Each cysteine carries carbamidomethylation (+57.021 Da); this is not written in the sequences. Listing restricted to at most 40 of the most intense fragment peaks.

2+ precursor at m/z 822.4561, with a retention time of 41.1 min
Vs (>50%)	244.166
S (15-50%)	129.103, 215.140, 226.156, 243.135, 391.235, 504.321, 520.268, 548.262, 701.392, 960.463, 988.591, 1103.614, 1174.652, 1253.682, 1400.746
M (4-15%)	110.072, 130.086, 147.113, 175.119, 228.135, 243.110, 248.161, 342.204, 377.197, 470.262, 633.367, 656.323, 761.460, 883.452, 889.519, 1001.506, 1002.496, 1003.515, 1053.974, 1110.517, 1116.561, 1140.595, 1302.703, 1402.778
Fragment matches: 129.103 [y1-H2O], 130.086 [y1-NH3], 147.113 [y1], 215.140 [a2], 226.156 [y2-H2O], 228.135 [internal VQ], 243.135 [b2], 244.166 [y2], 342.204 [b3], 391.235 [y3], 470.262 [b4], 504.321 [y4], 633.367 [y5], 656.323 [b6], 701.392 [y12²⁺], 761.460 [y6], 883.452 [b8], 889.519 [y7], 988.591 [y8], 1103.614 [y9], 1140.595 [b10], 1174.652 [y10], 1253.682 [b11], 1302.703 [y11], 1400.746 [b12]
Proposed peptide: LEVQADVQKEIFPK
Confidence in the match: 99%
Alternative assignments: none
PTMs: none | Elemental formula: C75H122N18O23 | Monoisotopic mass: 1642.8930 Da | Error: +2.8 ppm | Intensity explained: 76% | Bond coverage: 12 of 13 | Protein match: E3 ubiquitin-protein ligase RNF19B (RNF19B, Q6ZMZ0) | Residues: 539-552 | Organism: Homo sapiens | Precursor neutral mass: 1642.898 Da | Order not fixed by the main ion series: L1-E2

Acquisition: Source species: Homo sapiens. Peptides were produced with trypsin as the protease. The technique used to fragment the peptides was HCD.